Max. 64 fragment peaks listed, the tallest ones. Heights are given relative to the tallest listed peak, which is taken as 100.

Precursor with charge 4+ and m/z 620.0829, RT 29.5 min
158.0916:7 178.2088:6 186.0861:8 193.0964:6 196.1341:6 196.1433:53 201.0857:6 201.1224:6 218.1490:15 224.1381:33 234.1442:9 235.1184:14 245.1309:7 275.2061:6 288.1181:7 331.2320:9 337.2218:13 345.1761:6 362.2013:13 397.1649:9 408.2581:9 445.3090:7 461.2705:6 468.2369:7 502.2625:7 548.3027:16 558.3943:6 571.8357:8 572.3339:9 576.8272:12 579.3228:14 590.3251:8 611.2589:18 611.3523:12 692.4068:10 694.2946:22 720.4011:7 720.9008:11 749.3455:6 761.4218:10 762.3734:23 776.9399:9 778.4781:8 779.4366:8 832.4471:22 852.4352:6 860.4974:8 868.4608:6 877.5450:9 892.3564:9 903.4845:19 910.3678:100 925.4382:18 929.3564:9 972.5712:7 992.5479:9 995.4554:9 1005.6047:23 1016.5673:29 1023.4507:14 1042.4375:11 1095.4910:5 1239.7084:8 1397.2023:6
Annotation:
  275.2061 y2
  445.3090 y4
  558.3943 y5
  778.4781 y7
  877.5450 y8
  1005.6047 y10
  571.8357 y11 2+
  1239.7084 y12
  720.4011 y14 2+
  776.9399 y15 2+
  590.3251 b5
  762.3734 b7
  925.4382 b8
  502.2625 b4-NH3
  572.3339 y11 2+ iso1
  720.9008 y14 2+ iso1
Candidate: KIYNADGYIAEPHGAVGYLGLKK
Confidence: 0.99
PTMs: none | Chemical formula: C115H177N29O32 | Calculated monoisotopic mass: 2476.3114 Da | Precursor mass error: -3.6 ppm | Cleavages seen: 12 of 22 | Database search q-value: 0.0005 | Protein match: Threonine synthase (Fjoh_2573, A5FGS5) | Stretches of unproven order: K1-A5, D6-G7, A10-E11, G14-A15, G17-Y18, G20-L21

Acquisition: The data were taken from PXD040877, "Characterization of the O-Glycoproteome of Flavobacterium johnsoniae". The biological source of the sample is Flavobacterium johnsoniae UW101. Conditions of this sample: strain: UW101; material: soluble fraction; extract: SDS-PAGE gel bands, trypsin digest. The proteins were cleaved with trypsin. Recorded on Orbitrap Fusion Lumos.